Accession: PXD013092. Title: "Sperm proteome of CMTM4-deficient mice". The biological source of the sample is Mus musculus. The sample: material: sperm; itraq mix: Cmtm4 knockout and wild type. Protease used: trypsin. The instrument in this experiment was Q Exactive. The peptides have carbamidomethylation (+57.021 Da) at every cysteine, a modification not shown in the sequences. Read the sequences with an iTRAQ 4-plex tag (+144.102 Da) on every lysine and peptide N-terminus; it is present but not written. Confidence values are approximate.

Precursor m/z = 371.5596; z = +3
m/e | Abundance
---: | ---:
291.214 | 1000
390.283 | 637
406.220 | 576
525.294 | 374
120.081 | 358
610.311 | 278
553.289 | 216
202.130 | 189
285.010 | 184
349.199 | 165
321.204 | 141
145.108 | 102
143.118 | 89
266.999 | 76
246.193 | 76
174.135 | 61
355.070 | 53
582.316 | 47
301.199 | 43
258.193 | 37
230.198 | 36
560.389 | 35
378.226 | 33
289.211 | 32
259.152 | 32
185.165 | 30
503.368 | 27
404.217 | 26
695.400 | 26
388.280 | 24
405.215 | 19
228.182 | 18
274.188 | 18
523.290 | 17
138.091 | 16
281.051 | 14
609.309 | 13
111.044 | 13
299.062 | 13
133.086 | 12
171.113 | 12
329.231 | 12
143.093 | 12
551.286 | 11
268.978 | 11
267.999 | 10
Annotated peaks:
| m/z | ion |
|---|---|
| 291.214 | y1 |
| 390.283 | y2 |
| 406.220 | b3 |
| 525.294 | a4 |
| 120.081 | immonium F |
| 610.311 | b5 |
| 553.289 | b4 |
| 202.130 | b1 |
| 349.199 | b2 |
| 321.204 | a2 |
| 145.108 | intact tag |
| 143.118 | int GL-28 |
| 174.135 | a1 |
| 582.316 | a5 |
| 560.389 | y4 |
| 378.226 | a3 |
| 503.368 | y3 |
| 274.188 | y1-17 |
| 171.113 | int GL |
Call: GFGFGLVK (0.99)
Modified residues: only the fixed ones | Chemical formula: C49[13C]6H85N11[15N]2O11 | Precursor error: -5.7 ppm | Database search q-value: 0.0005 | Protein: Non-selective voltage-gated ion channel VDAC2 (Vdac2, Q60930) | Residues: 33-40 | Precursor neutral mass: 1111.657 Da | Order not fixed by the main ion series: none